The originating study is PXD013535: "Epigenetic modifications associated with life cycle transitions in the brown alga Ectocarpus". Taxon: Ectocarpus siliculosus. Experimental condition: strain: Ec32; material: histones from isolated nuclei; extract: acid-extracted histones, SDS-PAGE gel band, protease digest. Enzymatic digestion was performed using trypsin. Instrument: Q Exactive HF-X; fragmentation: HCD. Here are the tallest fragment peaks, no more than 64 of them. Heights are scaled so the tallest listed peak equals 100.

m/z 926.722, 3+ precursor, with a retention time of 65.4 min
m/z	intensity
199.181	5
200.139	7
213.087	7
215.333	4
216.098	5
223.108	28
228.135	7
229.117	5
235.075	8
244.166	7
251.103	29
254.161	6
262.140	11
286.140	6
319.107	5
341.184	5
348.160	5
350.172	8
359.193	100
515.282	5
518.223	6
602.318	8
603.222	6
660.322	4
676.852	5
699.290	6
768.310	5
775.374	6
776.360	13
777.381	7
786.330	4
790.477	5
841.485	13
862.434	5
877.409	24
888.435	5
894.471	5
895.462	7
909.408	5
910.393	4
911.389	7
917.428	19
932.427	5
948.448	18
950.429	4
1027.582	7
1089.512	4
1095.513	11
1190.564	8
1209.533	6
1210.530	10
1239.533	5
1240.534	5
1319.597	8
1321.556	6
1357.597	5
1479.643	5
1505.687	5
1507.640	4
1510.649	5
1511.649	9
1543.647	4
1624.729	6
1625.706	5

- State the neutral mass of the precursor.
  2777.144 Da, from (m/z − 1.00728) × 3.

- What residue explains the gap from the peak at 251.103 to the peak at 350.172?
  gap=99.069; residue=valine (V); residue mass=99.068

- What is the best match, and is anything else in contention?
  SYVEGYSYSQADADM(ox)FATC(pam)SGVPDK
How sure: high, 90%
Competing matches: none found

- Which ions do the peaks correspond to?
  359.193 is y3 | 251.103 is b2 | 223.108 is a2 | 877.409 is y8 | 948.448 is y9 | 776.360 is y7 | 262.140 is y2 | 1095.513 is y10 | 602.318 is y6 | 350.172 is b3 | 213.087 is PD internal | 518.223 is b5-H2O | 286.140 is VEG internal | 1479.643 is y14-CH4SO | 515.282 is y5 | 319.107 is C(pam)SG internal | 229.117 is VE internal | 341.184 is y3-H2O | 216.098 is SQ internal | 1543.647 is y14 | 786.330 is b7